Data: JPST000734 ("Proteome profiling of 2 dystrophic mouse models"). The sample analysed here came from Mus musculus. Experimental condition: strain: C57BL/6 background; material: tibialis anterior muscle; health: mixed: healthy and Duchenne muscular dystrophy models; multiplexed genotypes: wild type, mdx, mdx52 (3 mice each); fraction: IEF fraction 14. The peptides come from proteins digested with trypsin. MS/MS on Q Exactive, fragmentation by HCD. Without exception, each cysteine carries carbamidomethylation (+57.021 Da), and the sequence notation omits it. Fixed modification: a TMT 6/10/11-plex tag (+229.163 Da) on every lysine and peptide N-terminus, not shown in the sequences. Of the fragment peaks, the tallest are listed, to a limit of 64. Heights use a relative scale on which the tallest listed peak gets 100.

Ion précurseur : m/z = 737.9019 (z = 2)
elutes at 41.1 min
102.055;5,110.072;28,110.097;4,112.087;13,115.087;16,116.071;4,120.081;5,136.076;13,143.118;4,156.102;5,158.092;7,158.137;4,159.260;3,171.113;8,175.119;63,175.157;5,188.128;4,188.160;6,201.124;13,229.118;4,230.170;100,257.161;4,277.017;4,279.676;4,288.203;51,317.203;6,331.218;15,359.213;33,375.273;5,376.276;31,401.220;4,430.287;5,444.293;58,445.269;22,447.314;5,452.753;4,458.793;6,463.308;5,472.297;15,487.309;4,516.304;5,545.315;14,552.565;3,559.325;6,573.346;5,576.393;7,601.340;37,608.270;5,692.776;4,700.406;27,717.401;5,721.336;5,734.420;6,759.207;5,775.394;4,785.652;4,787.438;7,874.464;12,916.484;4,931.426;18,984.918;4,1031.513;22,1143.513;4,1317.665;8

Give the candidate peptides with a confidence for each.
ELEVSEDVAVR 0.99

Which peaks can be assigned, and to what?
[(102.055, "imm(E)"), (112.087, "imm(R-NH3)"), (158.092, "y1-NH3"), (175.119, "y1"), (230.170, "tag ion"), (257.161, "y2-NH3"), (331.218, "a1"), (359.213, "b1"), (444.293, "y4"), (472.297, "b2"), (559.325, "y5"), (573.346, "a3"), (601.340, "b3"), (700.406, "b4"), (775.394, "y7"), (787.438, "b5"), (874.464, "y8"), (916.484, "b6"), (1031.513, "b7")]